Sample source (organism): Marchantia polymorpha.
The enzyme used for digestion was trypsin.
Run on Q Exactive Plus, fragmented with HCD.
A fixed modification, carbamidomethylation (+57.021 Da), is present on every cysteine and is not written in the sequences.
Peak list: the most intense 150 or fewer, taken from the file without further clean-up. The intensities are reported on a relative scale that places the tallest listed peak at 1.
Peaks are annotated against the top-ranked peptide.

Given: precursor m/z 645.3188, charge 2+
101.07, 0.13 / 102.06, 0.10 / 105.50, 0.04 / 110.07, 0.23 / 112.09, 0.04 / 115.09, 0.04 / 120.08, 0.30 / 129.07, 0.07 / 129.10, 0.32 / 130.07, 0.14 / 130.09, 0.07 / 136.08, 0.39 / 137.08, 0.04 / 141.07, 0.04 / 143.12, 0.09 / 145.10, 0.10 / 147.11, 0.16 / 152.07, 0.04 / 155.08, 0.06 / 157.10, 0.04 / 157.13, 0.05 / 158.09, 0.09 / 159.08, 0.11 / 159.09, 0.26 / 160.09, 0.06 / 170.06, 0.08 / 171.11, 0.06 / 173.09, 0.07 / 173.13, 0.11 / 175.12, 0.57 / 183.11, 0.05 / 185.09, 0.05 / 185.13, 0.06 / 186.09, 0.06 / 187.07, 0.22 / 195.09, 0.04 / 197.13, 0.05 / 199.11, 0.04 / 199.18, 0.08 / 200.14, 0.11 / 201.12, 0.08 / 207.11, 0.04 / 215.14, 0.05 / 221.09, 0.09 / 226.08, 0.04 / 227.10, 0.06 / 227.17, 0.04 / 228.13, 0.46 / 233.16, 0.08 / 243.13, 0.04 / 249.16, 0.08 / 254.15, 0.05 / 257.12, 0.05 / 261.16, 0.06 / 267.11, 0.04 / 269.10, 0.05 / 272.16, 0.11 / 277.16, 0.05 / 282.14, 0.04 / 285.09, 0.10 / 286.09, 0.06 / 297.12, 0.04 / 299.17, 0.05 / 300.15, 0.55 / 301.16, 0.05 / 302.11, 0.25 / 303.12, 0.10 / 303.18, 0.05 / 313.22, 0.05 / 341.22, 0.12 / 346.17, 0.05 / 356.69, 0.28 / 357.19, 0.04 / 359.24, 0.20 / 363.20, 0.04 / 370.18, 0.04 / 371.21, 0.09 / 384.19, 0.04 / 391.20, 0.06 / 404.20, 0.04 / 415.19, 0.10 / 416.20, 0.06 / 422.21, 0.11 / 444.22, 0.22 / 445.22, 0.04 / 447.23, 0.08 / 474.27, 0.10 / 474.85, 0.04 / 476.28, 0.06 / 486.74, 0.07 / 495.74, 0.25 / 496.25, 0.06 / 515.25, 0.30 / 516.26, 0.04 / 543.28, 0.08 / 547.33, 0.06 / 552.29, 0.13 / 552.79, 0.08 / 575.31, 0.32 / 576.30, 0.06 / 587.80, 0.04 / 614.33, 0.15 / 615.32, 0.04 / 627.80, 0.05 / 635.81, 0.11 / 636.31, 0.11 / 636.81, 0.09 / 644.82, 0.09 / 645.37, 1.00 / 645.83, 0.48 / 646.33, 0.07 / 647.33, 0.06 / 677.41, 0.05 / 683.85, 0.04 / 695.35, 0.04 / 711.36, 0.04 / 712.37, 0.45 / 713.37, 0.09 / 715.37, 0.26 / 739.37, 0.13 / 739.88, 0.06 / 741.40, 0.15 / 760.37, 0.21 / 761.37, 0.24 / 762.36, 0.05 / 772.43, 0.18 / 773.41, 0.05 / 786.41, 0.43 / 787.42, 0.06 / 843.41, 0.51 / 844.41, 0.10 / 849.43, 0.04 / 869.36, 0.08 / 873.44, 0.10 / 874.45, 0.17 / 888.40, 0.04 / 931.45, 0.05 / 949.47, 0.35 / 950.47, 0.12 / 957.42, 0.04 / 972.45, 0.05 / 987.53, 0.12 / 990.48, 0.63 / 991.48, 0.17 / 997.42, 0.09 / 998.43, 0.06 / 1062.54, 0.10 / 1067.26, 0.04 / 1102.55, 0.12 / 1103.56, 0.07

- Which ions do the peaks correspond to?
  m/z 175.12: y_1 +R
m/z 359.24: y_3 +AI
m/z 474.27: y_4 +D
m/z 575.31: y_5 +T
m/z 712.37: y_6 +H
m/z 356.69: y_6²⁺
m/z 843.41: y_7 +M
m/z 422.21: y_7²⁺
m/z 990.48: y_8 +F
m/z 495.74: y_8²⁺
m/z 552.29: y_9²⁺ +I
m/z 587.80: y_10²⁺ +A
m/z 187.07: b_2 +DA
m/z 300.15: b_3 +I
m/z 447.23: b_4 +F
m/z 158.09: y_1-NH3
m/z 695.35: y_6-NH3
m/z 486.74: y_8-H2O²⁺
m/z 543.28: y_9-H2O²⁺
m/z 282.14: b_3-H2O
m/z 159.08: a_2
m/z 272.16: a_3
m/z 636.31: precursor-H2O²⁺
m/z 110.07: immonium H
m/z 112.09: immonium R-NH3
m/z 120.08: immonium F
m/z 301.16: b_3 13C
m/z 496.25: y_8²⁺ 13C
m/z 552.79: y_9²⁺ 13C
m/z 636.81: precursor-H2O²⁺ 13C
m/z 713.37: y_6 13C
m/z 844.41: y_7 13C
m/z 991.48: y_8 13C

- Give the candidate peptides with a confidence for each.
    DAIFMHTDAIR, firm, 99%

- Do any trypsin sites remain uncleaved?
  It has none.